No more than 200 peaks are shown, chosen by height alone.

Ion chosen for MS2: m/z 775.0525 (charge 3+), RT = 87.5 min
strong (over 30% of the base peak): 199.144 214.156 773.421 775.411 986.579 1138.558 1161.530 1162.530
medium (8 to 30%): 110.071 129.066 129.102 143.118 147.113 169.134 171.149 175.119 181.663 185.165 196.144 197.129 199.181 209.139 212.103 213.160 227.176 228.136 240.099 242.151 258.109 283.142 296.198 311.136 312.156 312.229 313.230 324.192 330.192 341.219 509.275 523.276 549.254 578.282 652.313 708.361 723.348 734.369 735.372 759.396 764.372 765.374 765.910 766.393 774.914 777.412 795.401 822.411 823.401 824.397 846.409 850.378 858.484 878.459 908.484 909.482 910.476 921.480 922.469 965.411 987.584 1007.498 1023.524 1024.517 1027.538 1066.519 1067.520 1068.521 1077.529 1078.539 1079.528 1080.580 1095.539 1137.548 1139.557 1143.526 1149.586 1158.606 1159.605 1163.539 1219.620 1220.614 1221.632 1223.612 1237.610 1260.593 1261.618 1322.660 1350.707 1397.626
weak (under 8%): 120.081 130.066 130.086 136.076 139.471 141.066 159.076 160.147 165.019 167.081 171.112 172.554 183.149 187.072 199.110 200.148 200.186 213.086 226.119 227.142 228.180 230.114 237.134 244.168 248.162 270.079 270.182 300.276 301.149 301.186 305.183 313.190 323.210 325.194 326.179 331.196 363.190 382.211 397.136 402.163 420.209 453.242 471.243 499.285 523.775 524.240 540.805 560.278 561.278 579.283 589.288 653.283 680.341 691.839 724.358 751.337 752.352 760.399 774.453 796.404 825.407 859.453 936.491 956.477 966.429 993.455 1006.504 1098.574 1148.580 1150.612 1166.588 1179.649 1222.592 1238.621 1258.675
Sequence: QIVADGGTAIHVPVDVSDEDSAK
ID confidence: 0.90
Modifications: none
Molecular formula: C98H159N27O38
Calculated mass: 2322.1339 Da
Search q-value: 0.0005
Protein: Uncharacterized oxidoreductase Rv0769 (Rv0769, P9WGQ9)
Location: 47-69
Neutral mass: 2322.136 Da
Residues the ladder does not order: Q1-I2, A4-H11, P13-V14, V16-D18, S21-A22
Explained peaks: 110.071 H immonium, 129.102 y1-H2O+, 130.086 y1-NH3+, 147.113 y1+, 212.103 internal GTA-H2O, 214.156 a2+, 230.114 internal GTA, 242.151 b2+, 296.198 internal VPV, 305.183 y3+, 312.156 internal PVD, 323.210 b3-H2O+, 324.192 b3-NH3+, 325.194 b3-NH3+ 13C, 341.219 b3+, 420.209 y4+, 509.275 b5-H2O+, 523.276 b11-H2O++, 523.775 b11-H2O++ 13C, 549.254 y5+, 795.401 b9-H2O+, 796.404 b9-H2O+ 13C, 850.378 y8+, 908.484 b10-H2O+, 909.482 b10-H2O+ 13C, 965.411 y9+, 1143.526 y11-H2O+, 1161.530 y11+, 1162.530 y11+ 13C, 1163.539 y11+ 13C2, 1260.593 y12+

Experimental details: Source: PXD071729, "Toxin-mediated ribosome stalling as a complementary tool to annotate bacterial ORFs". Taxonomy: Mycobacterium tuberculosis H37Rv. Digestion was done with trypsin. The spectra were recorded on Orbitrap Eclipse.